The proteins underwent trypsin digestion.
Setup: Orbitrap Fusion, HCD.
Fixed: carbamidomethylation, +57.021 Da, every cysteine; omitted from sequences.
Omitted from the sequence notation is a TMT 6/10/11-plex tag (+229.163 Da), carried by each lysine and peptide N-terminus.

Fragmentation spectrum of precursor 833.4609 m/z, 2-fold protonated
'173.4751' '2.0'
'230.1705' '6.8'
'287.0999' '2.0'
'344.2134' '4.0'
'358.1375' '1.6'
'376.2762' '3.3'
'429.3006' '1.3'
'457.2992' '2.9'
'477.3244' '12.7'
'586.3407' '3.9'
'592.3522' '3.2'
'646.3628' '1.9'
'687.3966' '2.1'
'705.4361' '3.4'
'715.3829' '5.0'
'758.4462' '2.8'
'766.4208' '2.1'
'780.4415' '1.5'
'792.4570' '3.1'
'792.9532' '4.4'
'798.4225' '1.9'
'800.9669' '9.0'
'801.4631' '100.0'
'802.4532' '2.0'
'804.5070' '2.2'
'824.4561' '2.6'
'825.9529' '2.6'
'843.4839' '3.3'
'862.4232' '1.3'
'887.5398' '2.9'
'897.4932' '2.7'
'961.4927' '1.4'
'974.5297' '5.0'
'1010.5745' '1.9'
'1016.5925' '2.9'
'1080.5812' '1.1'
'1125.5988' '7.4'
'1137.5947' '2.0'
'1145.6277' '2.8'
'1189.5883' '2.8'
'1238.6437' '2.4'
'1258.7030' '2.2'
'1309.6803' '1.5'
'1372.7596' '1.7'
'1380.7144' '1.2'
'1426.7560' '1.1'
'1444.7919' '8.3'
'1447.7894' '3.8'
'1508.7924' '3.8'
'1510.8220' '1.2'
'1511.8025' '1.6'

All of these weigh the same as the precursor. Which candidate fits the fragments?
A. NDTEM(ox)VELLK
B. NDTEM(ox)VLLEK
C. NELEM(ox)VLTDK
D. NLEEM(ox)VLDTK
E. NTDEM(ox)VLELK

D. Per candidate, the matched b and y ions number 2 for A, 2 for B, 10 for C, 12 for D and 2 for E.

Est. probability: 0.99
Fragment ions:
230.1705 → whole tag
344.2134 → b1
376.2762 → y1
429.3006 → a2
457.2992 → b2
477.3244 → y2
586.3407 → b3
592.3522 → y3
705.4361 → y4
715.3829 → b4
798.4225 → b5-64
801.4631 → precursor-64(2+)
804.5070 → y5
824.4561 → precursor-18(2+)
862.4232 → b5
887.5398 → y6-64
897.4932 → b6-64
961.4927 → b6
1010.5745 → b7-64
1080.5812 → y7
1125.5988 → b8-64
1145.6277 → y8-64